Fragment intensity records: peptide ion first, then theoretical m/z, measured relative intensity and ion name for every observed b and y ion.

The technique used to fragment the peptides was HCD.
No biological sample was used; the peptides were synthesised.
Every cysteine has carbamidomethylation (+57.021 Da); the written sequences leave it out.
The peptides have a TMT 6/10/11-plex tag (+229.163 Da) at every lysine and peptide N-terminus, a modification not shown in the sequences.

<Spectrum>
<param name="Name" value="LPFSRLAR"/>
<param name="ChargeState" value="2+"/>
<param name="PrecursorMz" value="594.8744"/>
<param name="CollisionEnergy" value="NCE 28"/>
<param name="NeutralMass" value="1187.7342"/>
<msms>
  <p mz="175.1190" intensity="35" assignment="y1"/>
  <p mz="246.1561" intensity="5" assignment="y2"/>
  <p mz="343.2543" intensity="100" assignment="b1"/>
  <p mz="359.2401" intensity="6" assignment="y3"/>
  <p mz="415.7579" intensity="11" assignment="b5^2+"/>
  <p mz="423.7509" intensity="18" assignment="y7^2+"/>
  <p mz="472.3000" intensity="3" assignment="b6^2+"/>
  <p mz="507.8185" intensity="13" assignment="b7^2+"/>
  <p mz="515.3412" intensity="3" assignment="y4"/>
  <p mz="587.3754" intensity="6" assignment="b3"/>
  <p mz="674.4075" intensity="5" assignment="b4"/>
  <p mz="749.4417" intensity="3" assignment="y6"/>
  <p mz="846.4944" intensity="78" assignment="y7"/>
  <p mz="1014.6298" intensity="28" assignment="b7"/>
</msms>
</Spectrum>

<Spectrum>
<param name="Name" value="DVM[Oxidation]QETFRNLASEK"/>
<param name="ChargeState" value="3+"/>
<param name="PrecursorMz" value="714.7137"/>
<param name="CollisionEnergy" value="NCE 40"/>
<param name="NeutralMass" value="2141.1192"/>
<msms>
  <p mz="332.1974" intensity="1" assignment="y4^2+"/>
  <p mz="345.1971" intensity="100" assignment="b1"/>
  <p mz="376.2757" intensity="55" assignment="y1"/>
  <p mz="444.2656" intensity="40" assignment="b2"/>
  <p mz="505.3183" intensity="22" assignment="y2"/>
  <p mz="523.8114" intensity="4" assignment="y7^2+"/>
  <p mz="591.3010" intensity="10" assignment="b3"/>
  <p mz="592.3503" intensity="55" assignment="y3"/>
  <p mz="597.3456" intensity="24" assignment="y8^2+"/>
  <p mz="626.8133" intensity="2" assignment="b8^2+"/>
  <p mz="647.8694" intensity="29" assignment="y9^2+"/>
  <p mz="663.3875" intensity="66" assignment="y4"/>
  <p mz="712.3907" intensity="6" assignment="y10^2+"/>
  <p mz="719.3596" intensity="6" assignment="b4"/>
  <p mz="776.4716" intensity="28" assignment="y5"/>
  <p mz="848.4022" intensity="8" assignment="b5"/>
  <p mz="883.9327" intensity="2" assignment="b13^2+"/>
  <p mz="890.5145" intensity="31" assignment="y6"/>
  <p mz="949.4498" intensity="6" assignment="b6"/>
  <p mz="1096.5182" intensity="2" assignment="b7"/>
</msms>
</Spectrum>

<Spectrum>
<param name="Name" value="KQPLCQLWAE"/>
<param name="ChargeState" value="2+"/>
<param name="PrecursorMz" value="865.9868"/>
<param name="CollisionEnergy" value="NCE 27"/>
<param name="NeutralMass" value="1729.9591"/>
<msms>
  <p mz="219.0975" intensity="2" assignment="y2"/>
  <p mz="405.1768" intensity="5" assignment="y3"/>
  <p mz="543.3307" intensity="8" assignment="b5^2+"/>
  <p mz="587.4281" intensity="8" assignment="b1"/>
  <p mz="607.3600" intensity="46" assignment="b6^2+"/>
  <p mz="663.9020" intensity="100" assignment="b7^2+"/>
  <p mz="715.4867" intensity="10" assignment="b2"/>
  <p mz="756.9417" intensity="48" assignment="b8^2+"/>
  <p mz="792.4603" intensity="41" assignment="b9^2+"/>
  <p mz="925.6235" intensity="4" assignment="b4"/>
  <p mz="1016.4870" intensity="1" assignment="y8"/>
  <p mz="1085.6542" intensity="2" assignment="b5"/>
  <p mz="1213.7128" intensity="4" assignment="b6"/>
  <p mz="1326.7968" intensity="4" assignment="b7"/>
</msms>
</Spectrum>

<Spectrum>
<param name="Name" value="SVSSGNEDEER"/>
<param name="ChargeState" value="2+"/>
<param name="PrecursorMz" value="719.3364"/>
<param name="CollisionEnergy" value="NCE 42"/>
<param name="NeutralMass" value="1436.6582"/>
<msms>
  <p mz="175.1190" intensity="100" assignment="y1"/>
  <p mz="304.1616" intensity="88" assignment="y2"/>
  <p mz="317.2022" intensity="69" assignment="b1"/>
  <p mz="416.2707" intensity="30" assignment="b2"/>
  <p mz="433.2041" intensity="85" assignment="y3"/>
  <p mz="503.3027" intensity="33" assignment="b3"/>
  <p mz="548.2311" intensity="21" assignment="y4"/>
  <p mz="590.3347" intensity="13" assignment="b4"/>
  <p mz="647.3562" intensity="20" assignment="b5"/>
  <p mz="677.2737" intensity="9" assignment="y5"/>
  <p mz="761.3991" intensity="28" assignment="b6"/>
  <p mz="848.3381" intensity="10" assignment="y7"/>
  <p mz="890.4417" intensity="11" assignment="b7"/>
  <p mz="935.3701" intensity="10" assignment="y8"/>
  <p mz="1005.4686" intensity="44" assignment="b8"/>
  <p mz="1022.4021" intensity="23" assignment="y9"/>
  <p mz="1121.4706" intensity="13" assignment="y10"/>
  <p mz="1134.5112" intensity="12" assignment="b9"/>
</msms>
</Spectrum>

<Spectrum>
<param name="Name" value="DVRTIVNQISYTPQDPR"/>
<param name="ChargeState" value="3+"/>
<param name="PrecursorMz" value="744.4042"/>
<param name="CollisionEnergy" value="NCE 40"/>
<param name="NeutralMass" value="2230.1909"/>
<msms>
  <p mz="175.1190" intensity="25" assignment="y1"/>
  <p mz="272.1717" intensity="100" assignment="y2"/>
  <p mz="300.6870" intensity="2" assignment="b3^2+"/>
  <p mz="345.1971" intensity="7" assignment="b1"/>
  <p mz="351.2108" intensity="1" assignment="b4^2+"/>
  <p mz="407.7528" intensity="1" assignment="b5^2+"/>
  <p mz="457.2870" intensity="1" assignment="b6^2+"/>
  <p mz="514.3085" intensity="4" assignment="b7^2+"/>
  <p mz="578.3378" intensity="13" assignment="b8^2+"/>
  <p mz="634.8798" intensity="4" assignment="b9^2+"/>
  <p mz="678.3959" intensity="5" assignment="b10^2+"/>
  <p mz="1027.6097" intensity="2" assignment="b7"/>
  <p mz="1155.6683" intensity="1" assignment="b8"/>
</msms>
</Spectrum>

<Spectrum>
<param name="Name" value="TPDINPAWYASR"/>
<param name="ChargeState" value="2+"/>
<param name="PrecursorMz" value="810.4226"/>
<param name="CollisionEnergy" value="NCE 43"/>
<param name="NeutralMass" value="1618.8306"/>
<msms>
  <p mz="175.1190" intensity="55" assignment="y1"/>
  <p mz="262.1510" intensity="14" assignment="y2"/>
  <p mz="331.2179" intensity="96" assignment="b1"/>
  <p mz="333.1881" intensity="17" assignment="y3"/>
  <p mz="496.2514" intensity="20" assignment="y4"/>
  <p mz="543.2976" intensity="100" assignment="b3"/>
  <p mz="656.3817" intensity="26" assignment="b4"/>
  <p mz="682.3307" intensity="18" assignment="y5"/>
  <p mz="753.3679" intensity="8" assignment="y6"/>
  <p mz="770.4246" intensity="75" assignment="b5"/>
  <p mz="850.4206" intensity="48" assignment="y7"/>
  <p mz="867.4774" intensity="8" assignment="b6"/>
  <p mz="938.5145" intensity="24" assignment="b7"/>
  <p mz="964.4636" intensity="18" assignment="y8"/>
  <p mz="1077.5476" intensity="69" assignment="y9"/>
  <p mz="1124.5938" intensity="2" assignment="b8"/>
  <p mz="1192.5746" intensity="8" assignment="y10"/>
  <p mz="1289.6273" intensity="41" assignment="y11"/>
</msms>
</Spectrum>

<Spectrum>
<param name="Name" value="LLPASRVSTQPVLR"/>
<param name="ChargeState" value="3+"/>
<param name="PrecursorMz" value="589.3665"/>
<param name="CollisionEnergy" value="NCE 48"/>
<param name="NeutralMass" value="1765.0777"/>
<msms>
  <p mz="175.1190" intensity="84" assignment="y1"/>
  <p mz="288.2030" intensity="9" assignment="y2"/>
  <p mz="343.2543" intensity="76" assignment="b1"/>
  <p mz="387.2714" intensity="3" assignment="y3"/>
  <p mz="434.2843" intensity="5" assignment="b6^2+"/>
  <p mz="450.2691" intensity="1" assignment="y8^2+"/>
  <p mz="456.3383" intensity="100" assignment="b2"/>
  <p mz="483.8185" intensity="2" assignment="b7^2+"/>
  <p mz="484.3242" intensity="29" assignment="y4"/>
  <p mz="527.3345" intensity="5" assignment="b8^2+"/>
  <p mz="553.3911" intensity="3" assignment="b3"/>
  <p mz="577.8584" intensity="13" assignment="b9^2+"/>
  <p mz="607.3542" intensity="2" assignment="y11^2+"/>
  <p mz="612.3828" intensity="6" assignment="y5"/>
  <p mz="624.4282" intensity="18" assignment="b4"/>
  <p mz="641.8876" intensity="17" assignment="b10^2+"/>
  <p mz="655.8806" intensity="7" assignment="y12^2+"/>
  <p mz="690.4141" intensity="3" assignment="b11^2+"/>
  <p mz="711.4603" intensity="6" assignment="b5"/>
  <p mz="712.4226" intensity="3" assignment="y13^2+"/>
  <p mz="713.4304" intensity="10" assignment="y6"/>
  <p mz="796.4903" intensity="1" assignment="b13^2+"/>
  <p mz="800.4625" intensity="22" assignment="y7"/>
  <p mz="899.5309" intensity="13" assignment="y8"/>
</msms>
</Spectrum>

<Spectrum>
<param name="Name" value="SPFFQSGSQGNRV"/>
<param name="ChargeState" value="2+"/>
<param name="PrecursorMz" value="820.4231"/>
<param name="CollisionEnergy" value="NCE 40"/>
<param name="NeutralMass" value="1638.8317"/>
<msms>
  <p mz="274.1874" intensity="5" assignment="y2"/>
  <p mz="317.2022" intensity="100" assignment="b1"/>
  <p mz="388.2303" intensity="3" assignment="y3"/>
  <p mz="414.2550" intensity="3" assignment="b2"/>
  <p mz="445.2518" intensity="8" assignment="y4"/>
  <p mz="561.3234" intensity="39" assignment="b3"/>
  <p mz="573.3104" intensity="5" assignment="y5"/>
  <p mz="660.3423" intensity="5" assignment="y6"/>
  <p mz="662.3256" intensity="1" assignment="y12^2+"/>
  <p mz="708.3918" intensity="26" assignment="b4"/>
  <p mz="717.3638" intensity="15" assignment="y7"/>
  <p mz="761.8837" intensity="4" assignment="b12^2+"/>
  <p mz="804.3959" intensity="25" assignment="y8"/>
  <p mz="836.4504" intensity="19" assignment="b5"/>
  <p mz="923.4824" intensity="8" assignment="b6"/>
  <p mz="932.4544" intensity="19" assignment="y9"/>
  <p mz="1067.5359" intensity="7" assignment="b8"/>
  <p mz="1079.5228" intensity="21" assignment="y10"/>
  <p mz="1195.5945" intensity="3" assignment="b9"/>
  <p mz="1226.5913" intensity="15" assignment="y11"/>
  <p mz="1252.6160" intensity="2" assignment="b10"/>
  <p mz="1323.6440" intensity="41" assignment="y12"/>
  <p mz="1366.6589" intensity="4" assignment="b11"/>
</msms>
</Spectrum>

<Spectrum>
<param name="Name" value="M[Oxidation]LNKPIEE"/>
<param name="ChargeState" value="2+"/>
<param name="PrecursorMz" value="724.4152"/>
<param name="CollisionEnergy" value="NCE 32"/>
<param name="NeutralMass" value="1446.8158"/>
<msms>
  <p mz="277.1030" intensity="5" assignment="y2"/>
  <p mz="377.2056" intensity="26" assignment="b1"/>
  <p mz="481.2989" intensity="64" assignment="b4^2+"/>
  <p mz="487.2399" intensity="29" assignment="y4"/>
  <p mz="490.2897" intensity="12" assignment="b2"/>
  <p mz="529.8253" intensity="4" assignment="b5^2+"/>
  <p mz="586.3673" intensity="51" assignment="b6^2+"/>
  <p mz="604.3326" intensity="11" assignment="b3"/>
  <p mz="650.8886" intensity="100" assignment="b7^2+"/>
  <p mz="844.4977" intensity="36" assignment="y5"/>
  <p mz="958.5406" intensity="42" assignment="y6"/>
  <p mz="961.5905" intensity="16" assignment="b4"/>
  <p mz="1071.6248" intensity="62" assignment="y7"/>
</msms>
</Spectrum>